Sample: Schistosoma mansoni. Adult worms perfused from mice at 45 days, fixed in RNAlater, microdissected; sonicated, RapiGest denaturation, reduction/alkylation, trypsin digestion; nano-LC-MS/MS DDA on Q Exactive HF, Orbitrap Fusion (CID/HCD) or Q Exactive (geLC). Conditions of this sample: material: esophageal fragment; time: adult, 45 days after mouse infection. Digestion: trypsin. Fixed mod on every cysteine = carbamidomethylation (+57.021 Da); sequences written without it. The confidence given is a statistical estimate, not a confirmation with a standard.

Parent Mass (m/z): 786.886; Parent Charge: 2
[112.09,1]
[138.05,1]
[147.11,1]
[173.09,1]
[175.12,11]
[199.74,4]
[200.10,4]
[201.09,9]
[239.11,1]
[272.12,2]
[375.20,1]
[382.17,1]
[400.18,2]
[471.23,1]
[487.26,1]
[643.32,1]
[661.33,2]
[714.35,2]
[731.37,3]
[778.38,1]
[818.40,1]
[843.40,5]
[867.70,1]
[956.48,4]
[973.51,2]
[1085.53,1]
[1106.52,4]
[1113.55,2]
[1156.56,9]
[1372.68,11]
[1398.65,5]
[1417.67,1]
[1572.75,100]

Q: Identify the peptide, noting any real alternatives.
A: AEAQAEIEAERAER [0.99]

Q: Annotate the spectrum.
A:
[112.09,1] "immonium R-NH3"
[138.05,1] "unknown"
[147.11,1] "unknown"
[173.09,1] "a2"
[175.12,11] "y1"
[199.74,4] "unknown"
[200.10,4] "unknown"
[201.09,9] "b2"
[239.11,1] "unknown"
[272.12,2] "b3"
[375.20,1] "y3"
[382.17,1] "b4-H2O"
[400.18,2] "b4"
[471.23,1] "b5"
[487.26,1] "y8(2+)"
[643.32,1] "y5-NH3"
[661.33,2] "unknown"
[714.35,2] "y6-NH3"
[731.37,3] "y6"
[778.38,1] "unknown"
[818.40,1] "unknown"
[843.40,5] "y7-NH3"
[867.70,1] "unknown"
[956.48,4] "y8-NH3"
[973.51,2] "y8"
[1085.53,1] "y9-NH3"
[1106.52,4] "unknown"
[1113.55,2] "unknown"
[1156.56,9] "y10-NH3"
[1372.68,11] "y12"
[1398.65,5] "b13"
[1417.67,1] "unknown"
[1572.75,100] "precursor"